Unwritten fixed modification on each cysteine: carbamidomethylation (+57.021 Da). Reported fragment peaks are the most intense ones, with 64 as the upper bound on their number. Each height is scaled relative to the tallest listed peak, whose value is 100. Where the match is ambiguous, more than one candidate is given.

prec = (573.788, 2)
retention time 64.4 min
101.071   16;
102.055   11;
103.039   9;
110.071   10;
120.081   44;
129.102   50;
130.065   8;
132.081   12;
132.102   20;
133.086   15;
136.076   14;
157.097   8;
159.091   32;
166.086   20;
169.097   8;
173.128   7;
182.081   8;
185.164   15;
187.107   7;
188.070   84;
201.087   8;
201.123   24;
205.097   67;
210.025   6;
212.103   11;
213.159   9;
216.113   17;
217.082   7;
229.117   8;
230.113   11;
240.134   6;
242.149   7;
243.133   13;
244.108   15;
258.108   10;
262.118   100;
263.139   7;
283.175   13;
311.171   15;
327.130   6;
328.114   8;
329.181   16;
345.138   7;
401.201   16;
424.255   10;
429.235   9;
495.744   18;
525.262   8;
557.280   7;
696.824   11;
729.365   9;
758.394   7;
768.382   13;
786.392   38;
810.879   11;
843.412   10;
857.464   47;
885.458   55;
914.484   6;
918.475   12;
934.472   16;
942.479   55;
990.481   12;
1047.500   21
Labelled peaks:
205.10: y1 +W
262.12: y2 +G
990.48: y9
495.74: y9²⁺
1047.50: y10 +G
157.10: b2 +VG
786.39: b8
885.46: b9 +V
942.48: b10 +G
244.11: y2-H2O
768.38: b8-H2O
129.10: a2
758.39: a8
857.46: a9
914.48: a10
159.09: imm(W)
Candidates:
#1 VGPMRGTSVGW, probability 99%
Modified residues: none; Calculated monoisotopic mass: 1145.5652 Da; Intensity explained: 46%; Cleavages seen: 5 of 10; From protein: Choline dehydrogenase, mitochondrial (CHDH, Q8NE62); Taxon: Homo sapiens

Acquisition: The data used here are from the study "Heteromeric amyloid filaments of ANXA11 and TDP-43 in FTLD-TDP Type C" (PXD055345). The sample is from Homo sapiens. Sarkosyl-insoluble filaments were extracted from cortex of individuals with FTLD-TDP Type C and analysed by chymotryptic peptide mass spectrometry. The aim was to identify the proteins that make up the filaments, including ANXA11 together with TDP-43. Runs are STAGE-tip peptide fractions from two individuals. Conditions of this sample: material: prefrontal cortex, sarkosyl-insoluble filament extract; clinical group: FTLD-TDP type C; extract: sarkosyl-insoluble, chymotrypsin digest; fraction: 1. Protease for the digest: chymotrypsin. Instrument used: Q Exactive Plus. Fragmentation used: HCD.